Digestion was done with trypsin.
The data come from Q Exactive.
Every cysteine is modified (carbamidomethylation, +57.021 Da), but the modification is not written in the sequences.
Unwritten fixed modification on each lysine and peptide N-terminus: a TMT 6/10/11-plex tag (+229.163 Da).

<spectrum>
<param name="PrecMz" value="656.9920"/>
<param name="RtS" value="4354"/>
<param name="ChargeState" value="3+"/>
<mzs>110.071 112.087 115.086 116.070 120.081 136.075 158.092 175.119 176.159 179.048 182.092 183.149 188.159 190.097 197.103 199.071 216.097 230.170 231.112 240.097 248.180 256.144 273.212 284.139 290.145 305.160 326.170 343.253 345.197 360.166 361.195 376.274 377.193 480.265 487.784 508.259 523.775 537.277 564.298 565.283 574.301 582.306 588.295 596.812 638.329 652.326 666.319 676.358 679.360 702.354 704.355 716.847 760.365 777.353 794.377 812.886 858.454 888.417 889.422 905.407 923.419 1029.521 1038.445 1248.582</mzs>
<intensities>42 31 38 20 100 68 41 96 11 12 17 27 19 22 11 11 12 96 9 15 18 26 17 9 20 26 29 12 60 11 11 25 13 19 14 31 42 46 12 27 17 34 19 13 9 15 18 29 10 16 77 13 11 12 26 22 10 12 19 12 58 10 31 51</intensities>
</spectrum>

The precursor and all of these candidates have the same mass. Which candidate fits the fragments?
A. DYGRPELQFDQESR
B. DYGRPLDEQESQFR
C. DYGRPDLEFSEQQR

Final answer: B, DYGRPLDEQESQFR. Matched b and y ions by option: 7 for A, 17 for B and 11 for C.

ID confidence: 99%
Identified fragments: 120.08 -> immonium F; 175.12 -> y(1); 230.17 -> cleaved tag; 704.36 -> b(4)-NH3; 136.08 -> immonium Y; 345.20 -> b(1); 923.42 -> y(7); 1248.58 -> y(10); 537.28 -> y(4); 523.78 -> b(7)^2+; 158.09 -> y(1)-NH3; 112.09 -> immonium R-NH3; 1038.45 -> y(8); 508.26 -> b(2); 326.17 -> int PLD; 565.28 -> b(3); 794.38 -> y(6); 305.16 -> y(2)-NH3; 812.89 -> y(13)^2+; 480.27 -> a(2); 588.30 -> b(8)^2+; 666.32 -> y(5); 652.33 -> b(9)^2+; 377.19 -> int YGR; 716.85 -> b(10)^2+; 216.10 -> int SQ; 777.35 -> y(6)-NH3; 905.41 -> y(7)-H2O; 760.37 -> b(11)^2+; 361.20 -> b(4)^2+; 1029.52 -> b(7)-NH3